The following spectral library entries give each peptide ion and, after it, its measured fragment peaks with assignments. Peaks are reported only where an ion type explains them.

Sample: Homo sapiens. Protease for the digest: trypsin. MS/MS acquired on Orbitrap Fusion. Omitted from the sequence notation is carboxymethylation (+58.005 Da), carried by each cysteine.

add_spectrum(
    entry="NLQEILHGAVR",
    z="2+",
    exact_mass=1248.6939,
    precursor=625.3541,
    data=[(110.072, 0.115, "immonium H"), (175.120, 0.408, "y1"), (200.140, 1.000, "a2"), (228.136, 0.274, "b2"), (353.183, 0.119, "internal LQE-18"), (356.197, 0.240, "b3"), (371.196, 0.136, "internal LQE"), (402.249, 0.544, "y4"), (485.239, 0.324, "b4"), (502.789, 0.332, "y9-18^2"), (503.286, 0.348, "y9-17^2"), (511.796, 0.225, "y9^2"), (539.309, 0.727, "y5"), (568.337, 0.135, "y10^2"), (652.396, 0.830, "y6"), (765.479, 0.528, "y7"), (894.522, 0.864, "y8"), (1022.582, 0.706, "y9")]
)
Match probability: 99%

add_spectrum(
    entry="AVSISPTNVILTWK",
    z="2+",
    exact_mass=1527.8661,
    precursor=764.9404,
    data=[(129.102, 0.118, "y1-18"), (130.086, 0.083, "y1-17"), (143.118, 0.564, "a2"), (147.113, 0.107, "y1"), (159.092, 0.104, "immonium W"), (171.113, 0.522, "b2"), (173.129, 0.461, "internal SI-28"), (199.109, 0.048, "internal PT"), (201.124, 0.345, "internal SI"), (240.135, 0.628, "b3-18"), (258.146, 0.547, "b3"), (270.144, 0.079, "internal SIS-18"), (288.158, 0.195, "internal SIS"), (313.154, 0.081, "internal PTN"), (333.193, 0.139, "y2"), (353.221, 0.186, "b4-18"), (412.221, 0.133, "internal PTNV"), (434.243, 0.232, "y3"), (458.265, 0.132, "b5"), (525.305, 0.154, "internal PTNVI"), (536.317, 0.205, "y9^2"), (536.818, 0.205, "y9^2 isotope"), (547.327, 0.330, "y4"), (570.827, 0.151, "y10-18^2"), (579.835, 0.164, "y10^2"), (638.387, 0.071, "internal PTNVIL"), (660.416, 0.222, "y5"), (759.482, 0.075, "y6"), (873.526, 0.106, "y7"), (974.566, 0.162, "y8"), (1071.627, 1.000, "y9"), (1158.661, 0.827, "y10"), (1271.736, 0.131, "y11"), (1358.785, 0.185, "y12")]
)
Match probability: 99%

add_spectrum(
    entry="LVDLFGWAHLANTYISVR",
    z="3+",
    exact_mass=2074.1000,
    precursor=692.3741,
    data=[(120.081, 0.093, "immonium F"), (159.092, 0.115, "immonium W"), (175.119, 0.140, "y1"), (185.165, 1.000, "a2"), (201.124, 0.088, "internal IS"), (213.160, 0.273, "b2"), (229.119, 0.113, "internal DL"), (299.173, 0.100, "internal LAN"), (328.188, 0.432, "b3"), (474.306, 0.125, "y4"), (587.326, 0.257, "y10^2"), (738.426, 0.119, "y6"), (744.394, 0.222, "y13^2"), (817.928, 0.285, "y14^2"), (852.461, 0.168, "y7"), (923.501, 0.557, "y8"), (931.992, 0.521, "y16^2"), (1036.581, 0.382, "y9"), (1173.644, 0.323, "y10"), (1244.682, 0.206, "y11")]
)
Match probability: 99%

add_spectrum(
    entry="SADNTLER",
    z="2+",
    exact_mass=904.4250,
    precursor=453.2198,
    data=[(131.082, 1.000, "a2"), (159.077, 0.418, "b2"), (175.119, 0.366, "y1"), (187.072, 0.035, "internal AD"), (274.104, 0.077, "b3"), (304.164, 0.133, "y2"), (400.225, 0.055, "y3-17"), (417.251, 0.197, "y3"), (518.297, 0.189, "y4"), (614.334, 0.102, "y5-18"), (615.307, 0.111, "y5-17"), (632.341, 0.388, "y5"), (730.343, 0.214, "y6-17"), (747.370, 0.687, "y6")]
)
Match probability: 99%

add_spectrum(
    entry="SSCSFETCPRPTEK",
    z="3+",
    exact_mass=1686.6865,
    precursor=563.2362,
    data=[(120.081, 0.601, "immonium F"), (129.102, 0.629, "y1-18"), (130.087, 0.195, "y1-17"), (147.077, 0.843, "a2"), (147.113, 0.541, "y1"), (157.061, 0.167, "b2-18"), (175.072, 0.653, "b2"), (207.114, 0.445, "internal SF-28"), (221.060, 0.428, "internal SC-28"), (231.044, 0.162, "internal SC-18"), (235.109, 0.265, "internal SF"), (249.055, 0.313, "internal SC"), (249.125, 0.160, "internal FE-28"), (277.119, 0.209, "internal FE"), (318.077, 0.271, "b3-18"), (474.259, 0.223, "y4"), (495.244, 0.397, "y8^2"), (550.762, 0.409, "y9-18^2"), (559.766, 0.566, "y9^2"), (633.301, 0.765, "y10^2"), (667.812, 0.207, "y11-18^2"), (676.818, 0.741, "y11^2"), (727.416, 1.000, "y6"), (757.329, 0.662, "y12^2"), (888.430, 0.519, "y7"), (989.481, 0.963, "y8"), (1118.522, 0.585, "y9"), (1265.591, 0.124, "y10")]
)
Match probability: 99%